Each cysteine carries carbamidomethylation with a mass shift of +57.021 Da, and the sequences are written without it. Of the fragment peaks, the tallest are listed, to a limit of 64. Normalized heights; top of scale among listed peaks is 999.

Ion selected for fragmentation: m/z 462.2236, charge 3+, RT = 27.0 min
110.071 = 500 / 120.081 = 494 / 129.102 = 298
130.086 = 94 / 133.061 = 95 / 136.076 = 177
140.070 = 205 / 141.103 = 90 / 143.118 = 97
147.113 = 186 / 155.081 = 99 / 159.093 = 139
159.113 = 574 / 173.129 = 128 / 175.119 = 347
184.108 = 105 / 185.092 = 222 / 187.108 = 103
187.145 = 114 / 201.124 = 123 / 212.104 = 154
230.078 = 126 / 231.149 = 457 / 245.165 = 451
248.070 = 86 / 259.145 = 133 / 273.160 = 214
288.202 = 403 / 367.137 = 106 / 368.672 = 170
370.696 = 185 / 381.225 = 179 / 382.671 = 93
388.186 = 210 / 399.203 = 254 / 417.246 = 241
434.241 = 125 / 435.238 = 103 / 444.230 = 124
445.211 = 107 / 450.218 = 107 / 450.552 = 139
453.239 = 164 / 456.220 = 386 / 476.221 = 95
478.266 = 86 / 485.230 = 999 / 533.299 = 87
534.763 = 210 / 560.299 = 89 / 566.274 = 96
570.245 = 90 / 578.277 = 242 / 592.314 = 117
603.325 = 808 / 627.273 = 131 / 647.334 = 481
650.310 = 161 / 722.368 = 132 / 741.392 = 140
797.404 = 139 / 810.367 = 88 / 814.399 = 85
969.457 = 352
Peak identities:
  175.119 y1
  288.202 y2
  417.246 y3
  603.325 y4
  370.696 y5++
  797.404 y6
  399.203 y6++
  969.457 y8
  485.230 y8++
  534.763 y9++
  578.277 y10++
  722.368 y5-H2O
  476.221 y8-H2O++
  212.104 b2-H2O
  570.245 b6-H2O
  627.273 b7-H2O
  382.671 b8-H2O++
  456.220 precursor-H2O+++
  159.113 internal-SV-CO
  187.108 internal-SV
  230.078 internal-GDG
  367.137 internal-GDGH
  566.274 internal-HWEL
  110.071 Imm-H
  159.093 Imm-W
Candidates, best first: {"QTSVGDGHWELR": "99%"}
PTMs: none
Matched intensity: 51%
Measured neutral mass: 1383.649 Da
Order not fixed by the main ion series: Q1-T2, G5-D6

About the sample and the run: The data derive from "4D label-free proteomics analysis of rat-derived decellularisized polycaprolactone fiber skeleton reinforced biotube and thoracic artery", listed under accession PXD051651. The sample material stems from Rattus norvegicus. Sample details: material: decellularized polycaprolactone fiber reinforced biotube. Cleaved with trypsin. MS/MS on Orbitrap Fusion, fragmentation by HCD.